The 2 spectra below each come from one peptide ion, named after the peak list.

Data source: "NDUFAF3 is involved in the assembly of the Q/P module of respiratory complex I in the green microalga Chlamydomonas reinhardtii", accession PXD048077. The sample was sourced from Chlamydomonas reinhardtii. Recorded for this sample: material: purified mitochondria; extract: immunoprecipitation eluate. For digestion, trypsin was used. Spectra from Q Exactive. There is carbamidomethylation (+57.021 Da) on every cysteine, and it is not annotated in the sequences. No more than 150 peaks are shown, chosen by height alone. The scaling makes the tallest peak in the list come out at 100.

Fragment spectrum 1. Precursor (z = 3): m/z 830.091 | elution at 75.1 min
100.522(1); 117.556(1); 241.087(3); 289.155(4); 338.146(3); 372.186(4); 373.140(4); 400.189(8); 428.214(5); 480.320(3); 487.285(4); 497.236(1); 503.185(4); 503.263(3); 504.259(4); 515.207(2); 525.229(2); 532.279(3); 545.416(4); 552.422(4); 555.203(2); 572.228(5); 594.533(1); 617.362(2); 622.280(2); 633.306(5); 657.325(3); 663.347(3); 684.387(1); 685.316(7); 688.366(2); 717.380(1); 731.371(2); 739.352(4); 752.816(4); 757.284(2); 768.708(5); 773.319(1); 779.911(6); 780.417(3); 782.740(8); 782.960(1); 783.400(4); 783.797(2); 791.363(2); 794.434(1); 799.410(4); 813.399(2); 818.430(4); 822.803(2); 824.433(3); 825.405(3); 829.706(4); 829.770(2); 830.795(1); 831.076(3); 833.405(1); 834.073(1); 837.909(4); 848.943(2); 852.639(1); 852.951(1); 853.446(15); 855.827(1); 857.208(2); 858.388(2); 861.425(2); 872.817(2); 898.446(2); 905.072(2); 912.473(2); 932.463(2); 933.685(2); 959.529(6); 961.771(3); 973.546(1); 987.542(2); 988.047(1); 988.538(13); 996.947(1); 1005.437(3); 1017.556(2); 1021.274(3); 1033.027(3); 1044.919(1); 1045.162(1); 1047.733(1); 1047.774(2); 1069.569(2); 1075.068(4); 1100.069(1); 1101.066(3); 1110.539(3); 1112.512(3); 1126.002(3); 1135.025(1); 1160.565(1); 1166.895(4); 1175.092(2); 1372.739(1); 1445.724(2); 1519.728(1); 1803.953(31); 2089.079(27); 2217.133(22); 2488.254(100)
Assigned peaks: y5 at 503.263, y7 at 731.371, y15++ at 852.951, y16 at 1803.953, y18++ at 987.542, y19 at 2089.079, y20 at 2217.133, b4 at 400.189, b5 at 515.207, b6 at 572.228, b7 at 685.316, y10-H2O at 1069.569, y20-H2O++ at 1100.069, b6-NH3 at 555.203, b19-H2O++ at 1033.027, a4 at 372.186, a7 at 657.325, precursor at 2488.254, y18++ 13C at 988.047
Top hit: AAEQDGIVFIDEIDKIVEPSSGR
Reliability: probable
Bond coverage: 8 of 22
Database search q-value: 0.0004

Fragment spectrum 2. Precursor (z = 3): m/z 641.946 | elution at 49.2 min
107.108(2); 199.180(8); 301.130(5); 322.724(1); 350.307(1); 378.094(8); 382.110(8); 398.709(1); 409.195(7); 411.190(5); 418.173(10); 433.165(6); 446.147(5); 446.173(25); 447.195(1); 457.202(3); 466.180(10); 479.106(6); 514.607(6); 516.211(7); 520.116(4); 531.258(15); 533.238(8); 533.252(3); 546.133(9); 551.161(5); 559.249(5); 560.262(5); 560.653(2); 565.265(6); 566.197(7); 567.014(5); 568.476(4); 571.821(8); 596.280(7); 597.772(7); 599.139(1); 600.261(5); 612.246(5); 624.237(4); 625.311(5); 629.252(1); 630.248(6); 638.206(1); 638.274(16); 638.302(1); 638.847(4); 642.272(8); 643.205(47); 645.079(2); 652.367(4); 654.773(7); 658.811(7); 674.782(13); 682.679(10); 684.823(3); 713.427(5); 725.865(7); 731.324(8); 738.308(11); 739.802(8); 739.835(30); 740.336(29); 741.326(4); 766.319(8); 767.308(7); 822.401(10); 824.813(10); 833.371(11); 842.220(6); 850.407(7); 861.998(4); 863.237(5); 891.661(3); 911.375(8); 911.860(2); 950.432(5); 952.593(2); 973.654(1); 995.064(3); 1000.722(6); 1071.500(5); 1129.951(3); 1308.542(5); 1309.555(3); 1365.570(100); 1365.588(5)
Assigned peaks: y4 at 629.252, y5 at 766.319, y7 at 950.432, y8++ at 533.238, y10 at 1308.542, y10++ at 654.773, y11 at 1365.570, y12++ at 739.835, b4 at 446.173, b5 at 559.249, y11-NH3++ at 674.782, y12-NH3++ at 731.324, a4 at 418.173, a5 at 531.258, y12++ 13C at 740.336, y10 13C at 1309.555
Top hit: GSDWLGDQDAIHYMCR
Reliability: probable
Bond coverage: 7 of 15
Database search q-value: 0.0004